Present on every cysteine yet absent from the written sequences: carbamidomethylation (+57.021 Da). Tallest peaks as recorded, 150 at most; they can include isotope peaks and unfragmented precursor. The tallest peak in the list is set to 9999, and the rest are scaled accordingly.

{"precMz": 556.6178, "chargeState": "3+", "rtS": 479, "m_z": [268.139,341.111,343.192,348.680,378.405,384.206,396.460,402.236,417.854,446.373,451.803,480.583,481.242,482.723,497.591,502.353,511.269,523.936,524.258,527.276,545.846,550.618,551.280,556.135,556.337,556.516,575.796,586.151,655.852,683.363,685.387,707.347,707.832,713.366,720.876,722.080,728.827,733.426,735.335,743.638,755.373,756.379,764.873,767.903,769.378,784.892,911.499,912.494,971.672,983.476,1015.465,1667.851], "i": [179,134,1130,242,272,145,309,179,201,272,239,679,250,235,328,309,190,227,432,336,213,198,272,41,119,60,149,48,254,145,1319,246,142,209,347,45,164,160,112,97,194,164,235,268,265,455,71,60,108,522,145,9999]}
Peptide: VEEEKPRDERPQR, probability 90%
Formula: C68H114N24O25 | Backbone bonds with an ion: 5 of 12 | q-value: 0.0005 | Measured neutral mass: 1666.832 Da | Residues the ladder does not order: E4-K5, P6-D8, E9-R13
Annotated peaks: y5 2+ at 343.192, y11 3+ at 480.583, y8 2+ at 527.276, p-H2O 3+ at 550.618, y10 2+ at 655.852, y5 at 685.387, y12 2+ at 784.892, b8 at 983.476, p at 1667.851

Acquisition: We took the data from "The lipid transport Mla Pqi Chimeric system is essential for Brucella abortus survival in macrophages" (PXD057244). The sample was sourced from Brucella abortus. Sample conditions: material: cell lysate; extract: Strep-tag affinity pull-down of MpcA (MagStrep XT beads). Peptides were generated by digestion with trypsin. What were the spectra measured on? timsTOF Pro.